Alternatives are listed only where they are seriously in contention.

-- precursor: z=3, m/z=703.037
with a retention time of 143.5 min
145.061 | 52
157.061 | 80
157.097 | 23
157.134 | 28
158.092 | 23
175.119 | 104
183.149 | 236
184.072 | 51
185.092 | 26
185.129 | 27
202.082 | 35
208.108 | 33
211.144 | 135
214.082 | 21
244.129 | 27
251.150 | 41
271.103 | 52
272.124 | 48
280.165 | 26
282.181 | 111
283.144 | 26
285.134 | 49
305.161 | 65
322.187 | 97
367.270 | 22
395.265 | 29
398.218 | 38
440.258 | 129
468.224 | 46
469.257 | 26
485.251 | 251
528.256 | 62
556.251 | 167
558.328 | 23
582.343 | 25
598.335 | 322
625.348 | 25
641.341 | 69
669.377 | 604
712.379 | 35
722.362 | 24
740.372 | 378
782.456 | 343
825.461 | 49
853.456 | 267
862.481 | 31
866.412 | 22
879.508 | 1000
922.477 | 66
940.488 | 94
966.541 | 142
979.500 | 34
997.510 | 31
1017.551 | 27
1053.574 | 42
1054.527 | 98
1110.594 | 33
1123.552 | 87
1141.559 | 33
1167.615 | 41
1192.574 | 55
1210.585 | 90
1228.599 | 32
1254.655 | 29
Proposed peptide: DGVFHLALSGGSSPLALYFR, very high
Mods: none
Chemical formula: C98H147N25O27
Monoisotopic mass: 2106.0898 Da
Intensity explained: 92%
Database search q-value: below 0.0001
Source protein: GDH/6PGL endoplasmic bifunctional protein (h6pd, A0A8P4G5N0)
Residues: 582-601
Species: Dicentrarchus labrax
Observed mass: 2106.089 Da
Order not fixed by the main ion series: D1-V3, F4-H5, L6-A7
Identified fragments: 879.508 (y7+), 669.377 (y5+), 740.372 (b7+), 782.456 (y6+), 598.335 (y4+), 853.456 (b8+), 485.251 (y3+), 183.149 (int. PL-CO), 556.251 (b5+), 966.541 (y8+), 211.144 (int. PL), 440.258 (y7++), 282.181 (int. PLA), 175.119 (y1+), 1054.527 (b11+), 322.187 (y2+), 940.488 (b9+), 1210.585 (b13-H2O+), 1123.552 (b12-H2O+), 922.477 (b9-H2O+), 305.161 (y2-NH3+), 528.256 (a5+), 145.061 (a2+), 184.072 (int. SGG-H2O), 825.461 (a8+), 285.134 (int. FH), 272.124 (b3+), 468.224 (y3-NH3+), 1053.574 (y9+), 251.150 (int. HL), 1167.615 (y11+), 398.218 (int. FHL), 712.379 (a7+), 202.082 (int. SGG), 979.500 (b10-H2O+), 1141.559 (b12+), 1110.594 (y10+), 1228.599 (b13+), 997.510 (b10+), 862.481 (y7-NH3+), 395.265 (int. PLAL), 1254.655 (y12+), 157.134 (int. LA-CO), 244.129 (a3+), 185.129 (int. LA), 469.257 (int. FHLA), 185.092 (int. SP), 722.362 (b7-H2O+), 157.097 (int. GV), 558.328 (int. PLALY), 158.092 (y1-NH3+)

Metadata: Source species: Dicentrarchus labrax. Recorded for this sample: material: liver; time: 85 days of feeding. The digest was prepared with trypsin. Source instrument: Q Exactive.